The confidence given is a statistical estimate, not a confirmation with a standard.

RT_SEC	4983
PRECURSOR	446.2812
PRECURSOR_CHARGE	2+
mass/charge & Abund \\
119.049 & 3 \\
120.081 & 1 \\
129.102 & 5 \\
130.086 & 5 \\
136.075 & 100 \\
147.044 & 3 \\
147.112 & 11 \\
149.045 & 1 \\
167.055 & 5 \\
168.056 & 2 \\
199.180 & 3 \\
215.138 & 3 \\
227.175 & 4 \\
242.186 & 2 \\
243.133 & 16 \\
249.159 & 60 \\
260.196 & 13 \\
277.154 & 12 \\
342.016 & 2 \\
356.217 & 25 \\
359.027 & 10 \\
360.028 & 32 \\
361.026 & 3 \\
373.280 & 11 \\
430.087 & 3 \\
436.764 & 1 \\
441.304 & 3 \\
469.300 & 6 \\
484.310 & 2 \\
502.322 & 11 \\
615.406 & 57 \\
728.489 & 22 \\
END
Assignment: YLLELLK - 0.65; or YILELLK - 0.30
Mass alone cannot separate the I and L versions.
Precursor neutral mass: 890.548 Da
Assignments (top candidate):
ion	m/z
y1-18	129.102
y1-17	130.086
immonium Y	136.075
y1	147.112
LL-28 internal	199.180
LE-28 internal	215.138
LL internal	227.175
y2-18	242.186
LE internal	243.133
a2	249.159
y2	260.196
b2	277.154
LLE internal	356.217
y3	373.280
LLEL internal	469.300
y4-18	484.310
y4	502.322
y5	615.406
y6	728.489

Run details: The material is from Marchantia polymorpha. The proteins underwent trypsin digestion. Fragment spectra were generated by HCD and measured on Q Exactive Plus.